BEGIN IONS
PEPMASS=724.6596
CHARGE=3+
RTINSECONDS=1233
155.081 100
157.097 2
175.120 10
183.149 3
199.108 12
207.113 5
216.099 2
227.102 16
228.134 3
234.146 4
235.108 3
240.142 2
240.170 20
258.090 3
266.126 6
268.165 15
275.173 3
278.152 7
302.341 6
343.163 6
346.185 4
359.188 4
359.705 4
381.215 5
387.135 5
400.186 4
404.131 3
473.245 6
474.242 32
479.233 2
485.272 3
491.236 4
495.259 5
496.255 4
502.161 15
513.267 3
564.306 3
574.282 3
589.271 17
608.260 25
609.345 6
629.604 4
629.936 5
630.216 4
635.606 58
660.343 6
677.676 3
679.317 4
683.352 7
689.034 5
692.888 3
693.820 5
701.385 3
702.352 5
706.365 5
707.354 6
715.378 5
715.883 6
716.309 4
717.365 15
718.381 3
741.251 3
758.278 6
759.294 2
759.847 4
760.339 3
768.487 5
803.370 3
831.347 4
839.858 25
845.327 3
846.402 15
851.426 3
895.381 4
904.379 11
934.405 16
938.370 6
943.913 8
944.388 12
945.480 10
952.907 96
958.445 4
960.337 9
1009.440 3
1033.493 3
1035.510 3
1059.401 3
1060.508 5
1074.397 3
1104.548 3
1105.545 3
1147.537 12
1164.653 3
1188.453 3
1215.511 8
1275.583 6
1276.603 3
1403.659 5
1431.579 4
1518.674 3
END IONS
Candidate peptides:
1. GPIPEC[+57.0215]DQQSDVEKDGAGNR - 0.99
PTMs: carbamidomethylation on C6
Precursor error: +0.9 ppm
Explained intensity: 66%
Order not fixed by the main ion series: G1-P2, G16-A17, G18-N19
Ion assignments: 175.120 is y1, 346.185 is y3, 474.242 is y5, 589.271 is y6, 717.365 is y7, 359.188 is y7²⁺, 846.402 is y8, 945.480 is y9, 473.245 is y9²⁺, 1060.508 is y10, 1147.537 is y11, 1275.583 is y12, 1403.659 is y13, 1518.674 is y14, 759.847 is y14²⁺, 839.858 is y15²⁺, 904.379 is y16²⁺, 952.907 is y17²⁺, 635.606 is y17³⁺, 1009.440 is y18²⁺, 155.081 is b2, 268.165 is b3, 693.820 is y13-NH3²⁺, 831.347 is y15-NH3²⁺, 895.381 is y16-H2O²⁺, 943.913 is y17-H2O²⁺, 944.388 is y17-NH3²⁺, 240.170 is a3, 199.108 is int PE-CO, 216.099 is int QS, 227.102 is int PE, 387.135 is int PEC[+57.0215], 502.161 is int PEC[+57.0215]D, 630.216 is int PEC[+57.0215]DQ, 758.278 is int PEC[+57.0215]DQQ

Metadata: The material is from Giardia duodenalis assemblage B. The sample: strain: WBC6; material: trophozoites; genotype: wild type (untransfected); medium: modified TYI-S-33. The enzyme used for digestion was trypsin. The instrument in this experiment was Q Exactive HF; ions were fragmented by HCD.